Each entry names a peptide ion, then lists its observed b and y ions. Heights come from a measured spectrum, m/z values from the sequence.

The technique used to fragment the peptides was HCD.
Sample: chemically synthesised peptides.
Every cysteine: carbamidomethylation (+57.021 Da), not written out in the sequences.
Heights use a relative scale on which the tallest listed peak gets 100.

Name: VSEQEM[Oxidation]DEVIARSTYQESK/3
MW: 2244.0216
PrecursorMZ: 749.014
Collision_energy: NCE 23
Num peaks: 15
147.113 9 y1
234.145 13 y2
316.150 7 b3
444.209 7 b4
499.749 7 y8(2+)
591.809 9 y10(2+)
641.344 26 y11(2+)
654.309 8 y5
705.865 10 y12(2+)
763.378 24 y13(2+)
836.896 64 y14(2+)
901.417 100 y15(2+)
965.447 95 y16(2+)
1029.968 91 y17(2+)
1073.484 80 y18(2+)

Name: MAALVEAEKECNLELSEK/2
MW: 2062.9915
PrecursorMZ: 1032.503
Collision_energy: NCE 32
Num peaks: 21
147.113 13 y1
203.085 22 b2
274.122 100 b3
276.155 12 y2
363.187 37 y3
387.206 47 b4
476.271 23 y4
486.274 20 b5
605.314 19 y5
615.317 13 b6
789.869 17 y13(2+)
895.946 13 y15(2+)
931.464 26 y16(2+)
992.472 20 y8
1121.514 39 y9
1249.609 27 y10
1378.652 20 y11
1449.689 29 y12
1578.732 42 y13
1677.800 16 y14
1701.819 16 b15

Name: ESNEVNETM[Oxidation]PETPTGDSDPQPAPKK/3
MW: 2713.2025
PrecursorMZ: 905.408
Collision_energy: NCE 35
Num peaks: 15
331.125 7 b3
372.261 27 y3
383.235 6 y7(2+)
460.167 10 b4
540.350 33 y5
669.338 14 y13(2+)
719.862 7 y14(2+)
765.462 60 y7
832.910 14 y16(2+)
906.428 100 y17(2+)
967.521 7 y9
1139.569 12 y11
1337.670 32 y13
1438.717 10 y14
1664.813 10 y16

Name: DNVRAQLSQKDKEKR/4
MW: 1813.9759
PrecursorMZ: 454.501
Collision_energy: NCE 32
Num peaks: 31
175.119 20 y1
230.077 23 b2
243.127 2 b4(2+)
278.646 3 b5(2+)
280.679 12 y4(2+)
303.214 28 y2
329.146 1 b3
338.193 5 y5(2+)
340.193 7 y8(3+)
342.675 2 b6(2+)
377.888 5 y9(3+)
402.240 14 y6(2+)
432.257 10 y3
444.253 2 y11(3+)
466.270 11 y7(2+)
485.247 2 b4
496.286 50 y12(3+)
509.786 80 y8(2+)
529.309 100 y13(3+)
560.352 13 y4
566.328 35 y9(2+)
567.324 31 y14(3+)
628.323 2 b11(2+)
630.357 2 y10(2+)
665.875 6 y11(2+)
675.378 20 y5
684.342 11 b6
797.426 1 b7
803.473 10 y6
931.532 1 y7
1018.564 1 y8

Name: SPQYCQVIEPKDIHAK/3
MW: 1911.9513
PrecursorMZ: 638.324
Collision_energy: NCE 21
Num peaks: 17
147.113 5 y1
185.092 21 b2
404.737 25 y7(2+)
468.293 10 y4
469.259 5 y8(2+)
476.214 6 b4
525.801 5 y9(2+)
719.380 39 y12(2+)
723.340 9 b12(2+)
800.911 100 y13(2+)
808.468 6 y7
848.412 7 b14(2+)
863.372 10 b7
864.941 67 y14(2+)
883.930 17 b15(2+)
976.456 15 b8
1105.498 6 b9

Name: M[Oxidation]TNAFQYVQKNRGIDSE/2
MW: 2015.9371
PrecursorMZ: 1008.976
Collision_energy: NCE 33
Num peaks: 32
148.060 3 y1
235.092 6 y2
249.090 90 b2
350.119 3 y3
363.133 40 b3
434.170 100 b4
520.225 3 y5
581.239 21 b5
654.831 5 y11(2+)
676.326 21 y6
709.297 11 b6
718.860 9 y12(2+)
749.367 6 b12(2+)
777.878 5 b13(2+)
790.369 62 y7
792.394 22 y13(2+)
827.913 19 y14(2+)
834.420 4 b14(2+)
872.361 10 b7
884.934 29 y15(2+)
891.933 32 b15(2+)
918.464 61 y8
935.449 24 b16(2+)
935.458 24 y16(2+)
971.429 5 b8
1046.522 87 y9
1145.591 83 y10
1308.654 96 y11
1436.713 68 y12
1583.781 43 y13
1654.818 15 y14
1768.861 8 y15

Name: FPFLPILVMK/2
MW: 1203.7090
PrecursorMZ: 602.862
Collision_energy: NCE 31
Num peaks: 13
147.113 24 y1
245.128 62 b2
278.153 9 y2
377.222 6 y3
392.197 25 b3
505.281 8 b4
529.328 49 y9(2+)
602.334 25 b5
603.390 17 y5
700.443 100 y6
813.527 35 y7
960.595 38 y8
1057.648 6 y9

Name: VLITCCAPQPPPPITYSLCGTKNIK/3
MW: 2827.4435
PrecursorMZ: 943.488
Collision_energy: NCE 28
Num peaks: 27
147.113 3 y1
213.160 13 b2
326.244 5 b3
374.240 2 y3
427.292 5 b4
587.322 2 b5
747.353 2 b6
747.903 3 y13(2+)
796.429 14 y14(2+)
818.390 8 b7
820.435 5 y7
844.956 12 y15(2+)
893.482 100 y16(2+)
933.519 2 y8
957.511 2 y17(2+)
1006.038 16 y18(2+)
1020.551 2 y9
1041.556 7 y19(2+)
1043.501 8 b9
1121.572 4 y20(2+)
1140.554 11 b10
1201.587 3 y21(2+)
1252.111 3 y22(2+)
1284.662 3 y11
1591.851 5 y14
1688.904 4 y15
1785.957 4 y16

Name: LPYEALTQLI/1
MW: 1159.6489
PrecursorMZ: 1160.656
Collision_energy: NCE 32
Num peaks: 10
211.144 17 b2
373.245 3 y3
374.207 11 b3
503.250 45 b4
574.287 100 b5
687.371 30 b6
787.456 5 y7
788.419 8 b7
916.477 29 b8
1029.562 8 b9

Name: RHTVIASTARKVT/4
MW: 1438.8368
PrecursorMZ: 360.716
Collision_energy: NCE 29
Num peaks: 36
110.071 5 imm. H
120.066 49 y1
147.587 40 b2(2+)
198.111 56 b3(2+)
219.134 6 y2
247.645 21 b4(2+)
287.687 2 y5(2+)
294.167 100 b2
304.187 14 b5(2+)
316.194 2 y9(3+)
338.211 10 y6(2+)
339.706 10 b6(2+)
347.229 2 y3
349.217 6 y10(3+)
365.212 4 b10(3+)
381.727 40 y7(2+)
383.222 2 b7(2+)
395.215 68 b3
407.911 1 b11(3+)
417.246 87 y8(2+)
440.933 9 b12(3+)
473.788 53 y9(2+)
494.283 70 b4
503.330 6 y4
523.322 6 y10(2+)
547.315 2 b10(2+)
573.846 1 y11(2+)
574.367 19 y5
607.367 9 b5
611.362 19 b11(2+)
675.415 19 y6
678.405 4 b6
762.447 47 y7
765.437 1 b7
833.484 42 y8
946.568 3 y9

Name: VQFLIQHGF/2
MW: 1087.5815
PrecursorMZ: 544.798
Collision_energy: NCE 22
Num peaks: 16
166.086 2 y1
223.108 1 y2
228.134 63 b2
360.167 6 y3
375.203 14 b3
431.235 2 y7(2+)
433.748 1 b7(2+)
462.259 2 b8(2+)
488.225 8 y4
488.287 6 b4
495.264 10 y8(2+)
601.309 15 y5
714.393 18 y6
729.429 1 b6
861.462 100 y7
989.520 3 y8

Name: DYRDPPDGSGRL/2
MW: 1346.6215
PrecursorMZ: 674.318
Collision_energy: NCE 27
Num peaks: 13
132.102 1 y1
399.709 2 y8(2+)
435.199 10 b3
489.278 26 y5
535.273 3 y10(2+)
550.226 58 b4
604.305 2 y6
616.805 100 y11(2+)
701.358 3 y7
744.331 3 b6
798.410 53 y8
859.358 17 b7
913.437 2 y9

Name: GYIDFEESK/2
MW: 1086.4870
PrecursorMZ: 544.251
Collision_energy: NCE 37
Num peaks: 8
147.113 73 y1
221.092 36 b2
234.145 60 y2
363.187 30 y3
492.230 22 y4
639.298 55 y5
754.325 100 y6
867.409 41 y7